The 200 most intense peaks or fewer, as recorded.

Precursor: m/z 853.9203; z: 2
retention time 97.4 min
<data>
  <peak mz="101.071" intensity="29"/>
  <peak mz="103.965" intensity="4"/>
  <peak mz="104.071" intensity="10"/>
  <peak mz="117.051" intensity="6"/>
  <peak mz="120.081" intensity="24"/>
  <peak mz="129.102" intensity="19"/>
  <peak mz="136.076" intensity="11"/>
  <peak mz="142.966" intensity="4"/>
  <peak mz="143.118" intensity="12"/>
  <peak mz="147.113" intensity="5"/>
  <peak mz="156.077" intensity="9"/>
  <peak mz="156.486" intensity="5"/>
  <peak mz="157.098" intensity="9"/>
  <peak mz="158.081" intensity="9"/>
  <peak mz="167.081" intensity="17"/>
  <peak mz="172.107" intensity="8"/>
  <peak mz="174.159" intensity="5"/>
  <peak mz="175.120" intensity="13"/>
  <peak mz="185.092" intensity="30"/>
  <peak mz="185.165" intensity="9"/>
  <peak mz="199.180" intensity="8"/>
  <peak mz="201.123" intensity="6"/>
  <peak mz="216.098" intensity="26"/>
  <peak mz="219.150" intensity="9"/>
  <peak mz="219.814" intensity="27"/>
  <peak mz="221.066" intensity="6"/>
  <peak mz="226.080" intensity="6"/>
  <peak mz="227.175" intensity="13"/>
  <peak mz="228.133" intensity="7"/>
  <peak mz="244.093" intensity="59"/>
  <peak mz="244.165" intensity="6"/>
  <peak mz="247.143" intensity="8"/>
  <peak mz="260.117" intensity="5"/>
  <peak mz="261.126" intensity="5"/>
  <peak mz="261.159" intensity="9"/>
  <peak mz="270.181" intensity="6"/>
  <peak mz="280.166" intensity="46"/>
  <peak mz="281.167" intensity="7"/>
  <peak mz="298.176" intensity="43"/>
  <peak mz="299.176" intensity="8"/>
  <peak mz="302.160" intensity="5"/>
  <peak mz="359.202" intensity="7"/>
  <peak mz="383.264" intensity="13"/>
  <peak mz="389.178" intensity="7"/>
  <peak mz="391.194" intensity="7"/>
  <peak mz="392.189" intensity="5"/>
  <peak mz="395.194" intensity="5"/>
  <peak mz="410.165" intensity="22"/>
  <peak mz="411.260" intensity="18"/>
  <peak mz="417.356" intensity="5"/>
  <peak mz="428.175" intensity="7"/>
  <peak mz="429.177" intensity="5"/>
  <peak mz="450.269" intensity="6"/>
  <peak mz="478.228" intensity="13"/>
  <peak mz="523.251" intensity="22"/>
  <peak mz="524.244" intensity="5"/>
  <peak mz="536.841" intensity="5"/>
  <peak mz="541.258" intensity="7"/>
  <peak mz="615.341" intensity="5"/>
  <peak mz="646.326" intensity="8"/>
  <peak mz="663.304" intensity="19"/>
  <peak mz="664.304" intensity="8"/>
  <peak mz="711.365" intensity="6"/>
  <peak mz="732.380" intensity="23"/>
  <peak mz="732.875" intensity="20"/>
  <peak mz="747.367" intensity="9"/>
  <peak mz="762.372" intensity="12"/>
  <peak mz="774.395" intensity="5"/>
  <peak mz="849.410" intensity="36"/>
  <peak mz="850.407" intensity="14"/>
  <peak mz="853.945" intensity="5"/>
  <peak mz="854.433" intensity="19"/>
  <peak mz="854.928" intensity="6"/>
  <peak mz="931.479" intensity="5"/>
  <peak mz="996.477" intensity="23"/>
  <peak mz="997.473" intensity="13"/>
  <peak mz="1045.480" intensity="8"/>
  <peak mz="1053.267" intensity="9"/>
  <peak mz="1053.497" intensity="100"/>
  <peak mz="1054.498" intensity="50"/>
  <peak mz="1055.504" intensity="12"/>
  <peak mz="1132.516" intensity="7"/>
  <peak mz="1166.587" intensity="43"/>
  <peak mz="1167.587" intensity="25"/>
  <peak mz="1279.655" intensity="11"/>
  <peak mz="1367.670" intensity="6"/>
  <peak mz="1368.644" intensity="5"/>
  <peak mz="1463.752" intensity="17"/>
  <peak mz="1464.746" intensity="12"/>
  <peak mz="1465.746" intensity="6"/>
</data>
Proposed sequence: (+57.02)-ADPSLLGFSVNASSER
Match confidence: low, 40%
Other possibilities: AD(+57.02)PSLLGFSVNASSER - very low, 30%
Fragment assignments for the first candidate:
101.07  a1
120.08  imm(F)
157.10  int. PS-28
167.08  int. PS-18
175.12  y1
185.09  int. PS
199.18  int. LL-28
201.12  int. SL
216.10  a2
226.08  b2-18
227.18  int. LL
244.09  b2
280.17  int. PSL-18
281.17  int. PSL-18 13C
298.18  int. PSL
391.19  y3
410.17  b4-18
411.26  int. PSLL
428.18  b4
478.23  y4
523.25  b5-18
541.26  b5
663.30  y6
664.30  y6 13C
711.37  b7
732.38  y14^2
762.37  y7
849.41  y8
850.41  y8 13C
996.48  y9
997.47  y9 13C
1053.50  y10
1054.50  y10 13C
1055.50  y10 13C2
1166.59  y11
1167.59  y11 13C
1279.66  y12
1463.75  y14
1464.75  y14 13C
1465.75  y14 13C2

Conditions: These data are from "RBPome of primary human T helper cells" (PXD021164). The origin of the sample is Homo sapiens. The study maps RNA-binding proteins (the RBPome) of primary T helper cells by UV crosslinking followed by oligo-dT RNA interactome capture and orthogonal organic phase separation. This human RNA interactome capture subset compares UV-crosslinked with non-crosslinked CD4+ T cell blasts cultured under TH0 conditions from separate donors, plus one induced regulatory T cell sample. Sample details: material: CD4+ T helper cells (TH0 culture); treatment: UV crosslinking; extract: oligo-dT RNA interactome capture eluate, RNase treated. Digestion was done with trypsin. Run on Q Exactive HF, fragmented with HCD.